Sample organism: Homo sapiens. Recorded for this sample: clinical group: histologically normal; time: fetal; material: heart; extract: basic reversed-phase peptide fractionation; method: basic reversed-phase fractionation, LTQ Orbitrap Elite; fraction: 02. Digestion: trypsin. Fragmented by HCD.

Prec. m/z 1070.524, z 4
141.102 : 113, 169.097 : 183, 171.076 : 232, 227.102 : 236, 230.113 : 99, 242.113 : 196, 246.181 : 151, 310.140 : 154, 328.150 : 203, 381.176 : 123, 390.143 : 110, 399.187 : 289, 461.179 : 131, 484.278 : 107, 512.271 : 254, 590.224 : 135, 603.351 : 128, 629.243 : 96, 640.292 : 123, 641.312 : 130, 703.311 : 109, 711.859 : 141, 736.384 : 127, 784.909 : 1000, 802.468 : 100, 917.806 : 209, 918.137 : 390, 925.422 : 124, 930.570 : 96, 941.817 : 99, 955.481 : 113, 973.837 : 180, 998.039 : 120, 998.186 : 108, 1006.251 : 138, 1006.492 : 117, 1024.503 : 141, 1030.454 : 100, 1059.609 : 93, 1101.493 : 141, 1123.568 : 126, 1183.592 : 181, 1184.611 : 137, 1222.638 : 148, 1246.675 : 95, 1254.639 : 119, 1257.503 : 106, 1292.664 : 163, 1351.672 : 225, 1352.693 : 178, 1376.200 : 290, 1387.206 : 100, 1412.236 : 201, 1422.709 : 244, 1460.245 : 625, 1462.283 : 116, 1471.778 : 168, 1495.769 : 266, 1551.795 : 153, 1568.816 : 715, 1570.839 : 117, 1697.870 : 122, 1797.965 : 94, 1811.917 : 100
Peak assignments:
  246.181 y2
  802.468 y7
  930.570 y8
  1059.609 y9
  1471.778 y13
  736.384 y13^2
  1568.816 y14
  784.909 y14^2
  1697.870 y15
  998.039 y18^2
  1376.200 y25^2
  917.806 y25^3
  1460.245 y27^2
  973.837 y27^3
  1495.769 y28^2
  1551.795 y14-NH3
  171.076 b2-H2O
  242.113 b3-H2O
  640.292 b7-H2O
  141.102 int AP-CO
  169.097 int AP
  227.102 int PE
  230.113 int TQ
  310.140 int PET-H2O
  328.150 int PET
  381.176 int PPEG
  390.143 int C[Carbamidomethyl]TQ
  399.187 int TAPE
  461.179 int C[Carbamidomethyl]TQA
  512.271 int PETAI
  629.243 int PASEDE
  641.312 int PETAIE
  918.137 y25^3 iso1
First choice: STAPETAIEC[Carbamidomethyl]TQAPAPASEDEKVVVEPPEGEEKVEKAEVK
P(correct): 0.90
PTMs: carbamidomethylation on C10; Molecular formula: C182H296N46O70S; Calculated monoisotopic mass: 4278.0737 Da